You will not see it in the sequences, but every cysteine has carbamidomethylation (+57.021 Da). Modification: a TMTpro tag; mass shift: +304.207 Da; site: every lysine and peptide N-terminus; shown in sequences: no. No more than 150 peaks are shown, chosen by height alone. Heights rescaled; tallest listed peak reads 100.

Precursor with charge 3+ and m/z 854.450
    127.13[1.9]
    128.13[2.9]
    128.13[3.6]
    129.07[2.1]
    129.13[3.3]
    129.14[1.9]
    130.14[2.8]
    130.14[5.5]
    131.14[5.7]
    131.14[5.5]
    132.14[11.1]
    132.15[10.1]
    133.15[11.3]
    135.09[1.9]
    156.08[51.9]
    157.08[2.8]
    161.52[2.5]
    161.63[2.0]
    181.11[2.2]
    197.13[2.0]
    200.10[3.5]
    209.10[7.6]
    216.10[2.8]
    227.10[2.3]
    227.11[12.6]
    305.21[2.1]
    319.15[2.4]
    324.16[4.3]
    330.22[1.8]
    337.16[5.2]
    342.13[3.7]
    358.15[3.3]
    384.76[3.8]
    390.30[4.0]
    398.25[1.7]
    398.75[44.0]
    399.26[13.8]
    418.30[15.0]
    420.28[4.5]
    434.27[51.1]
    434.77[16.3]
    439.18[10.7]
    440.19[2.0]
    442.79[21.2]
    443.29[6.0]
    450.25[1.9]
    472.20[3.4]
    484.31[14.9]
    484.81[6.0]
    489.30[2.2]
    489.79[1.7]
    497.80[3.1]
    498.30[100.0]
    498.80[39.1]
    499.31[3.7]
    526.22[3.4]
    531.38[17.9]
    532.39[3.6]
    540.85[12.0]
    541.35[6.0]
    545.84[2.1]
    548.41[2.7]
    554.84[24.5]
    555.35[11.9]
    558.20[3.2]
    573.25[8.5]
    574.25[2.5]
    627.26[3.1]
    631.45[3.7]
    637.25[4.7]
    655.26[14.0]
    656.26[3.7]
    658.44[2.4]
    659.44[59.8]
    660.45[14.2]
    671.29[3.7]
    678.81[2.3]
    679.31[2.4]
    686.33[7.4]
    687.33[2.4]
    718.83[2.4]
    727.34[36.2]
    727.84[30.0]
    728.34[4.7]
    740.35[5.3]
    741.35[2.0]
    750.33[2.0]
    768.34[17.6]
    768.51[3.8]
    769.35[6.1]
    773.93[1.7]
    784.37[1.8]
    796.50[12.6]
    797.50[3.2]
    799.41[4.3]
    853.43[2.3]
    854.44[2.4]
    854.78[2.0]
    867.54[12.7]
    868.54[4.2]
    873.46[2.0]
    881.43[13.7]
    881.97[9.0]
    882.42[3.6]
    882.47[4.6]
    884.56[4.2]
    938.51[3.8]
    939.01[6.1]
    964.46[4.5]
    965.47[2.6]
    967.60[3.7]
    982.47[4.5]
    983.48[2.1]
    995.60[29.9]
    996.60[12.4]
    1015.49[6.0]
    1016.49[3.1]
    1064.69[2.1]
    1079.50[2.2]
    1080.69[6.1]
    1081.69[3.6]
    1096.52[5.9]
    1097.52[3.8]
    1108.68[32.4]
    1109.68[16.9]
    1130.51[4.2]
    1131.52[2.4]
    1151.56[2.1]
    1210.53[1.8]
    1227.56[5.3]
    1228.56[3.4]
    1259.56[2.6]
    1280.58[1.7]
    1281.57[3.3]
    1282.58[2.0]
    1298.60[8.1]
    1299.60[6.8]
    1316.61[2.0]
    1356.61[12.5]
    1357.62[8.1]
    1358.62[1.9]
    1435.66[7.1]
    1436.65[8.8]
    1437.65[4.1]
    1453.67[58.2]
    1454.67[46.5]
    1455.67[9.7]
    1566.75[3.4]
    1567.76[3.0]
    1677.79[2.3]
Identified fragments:
tag reporter: 127.13
tag reporter: 128.13
tag reporter: 128.13
tag reporter: 129.13
tag reporter: 129.14
tag reporter: 130.14
tag reporter: 130.14
tag reporter: 131.14
tag reporter: 131.14
tag reporter: 132.14
tag reporter: 132.15
tag reporter: 133.15
y1: 156.08
y1 iso1: 157.08
internal AQ: 200.10
y2-H2O: 209.10
internal TN: 216.10
internal PE: 227.10
y2: 227.11
intact tag: 305.21
internal PPE: 324.16
internal QHA: 337.16
internal PED: 342.13
y3: 358.15
a1: 390.30
b4^2: 398.75
b4^2 iso1: 399.26
b1: 418.30
b5^2: 434.27
b5^2 iso1: 434.77
internal PPED: 439.18
internal PPED iso1: 440.19
internal IQHA: 450.25
y4: 472.20
b6-H2O^2: 489.30
b6-NH3^2: 489.79
b6^2: 498.30
b6^2 iso1: 498.80
b6^2 iso2: 499.31
internal PPEDS: 526.22
b2: 531.38
b2 iso1: 532.39
b7-H2O^2: 545.84
b7^2: 554.84
b7^2 iso1: 555.35
internal PEDSE: 558.20
y5: 573.25
y5 iso1: 574.25
a3: 631.45
internal PPEDSE: 655.26
internal PPEDSE iso1: 656.26
b3: 659.44
b3 iso1: 660.45
internal PEDSEI: 671.29
y12^2: 678.81
y12^2 iso1: 679.31
y6: 686.33
y6 iso1: 687.33
y13-NH3^2: 718.83
y13^2: 727.34
y13^2 iso1: 727.84
y13^2 iso2: 728.34
a4: 768.51
b11^2: 773.93
b4: 796.50
b4 iso1: 797.50
y7: 799.41
b5: 867.54
b5 iso1: 868.54
b13-NH3^2: 873.46
b13^2: 881.97
b13^2 iso1: 882.47
b14^2: 938.51
b14^2 iso1: 939.01
a6: 967.60
b6: 995.60
b6 iso1: 996.60
y9: 1015.49
y9 iso1: 1016.49
a7: 1080.69
a7 iso1: 1081.69
b7: 1108.68
b7 iso1: 1109.68
y10: 1130.51
y10 iso1: 1131.52
y11: 1259.56
y12: 1356.61
y12 iso1: 1357.62
y12 iso2: 1358.62
y13-H2O: 1435.66
y13-NH3: 1436.65
y13-NH3 iso1: 1437.65
y13: 1453.67
y13 iso1: 1454.67
y13 iso2: 1455.67
y14: 1566.75
y14 iso1: 1567.76
y15-NH3: 1677.79
Matches: {"LIQHAQIPPEDSEIITNMAH": "99%"}
PTMs: only the fixed ones; Formula: C106[13C]7H182N28[15N]2O35S; Theoretical neutral mass: 2560.3280 Da; Matched intensity: 82%; Bond coverage: 18 of 19; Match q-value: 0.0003; Protein match: Syntaxin-binding protein 1 (Stxbp1, O08599); Residues: 426-445; Protein's organism: Mus musculus; Measured neutral mass: 2560.328 Da; Termini: one end was not made by the enzyme; Order not shown by the fragments: S12-E13

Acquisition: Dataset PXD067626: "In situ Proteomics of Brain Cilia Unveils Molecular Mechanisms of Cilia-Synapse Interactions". The sample was prepared from Mus musculus. Sample details: extract: streptavidin-enriched biotinylated proteins; fraction: fraction 5. The proteins were cleaved with trypsin. For these spectra the fragmentation method was HCD.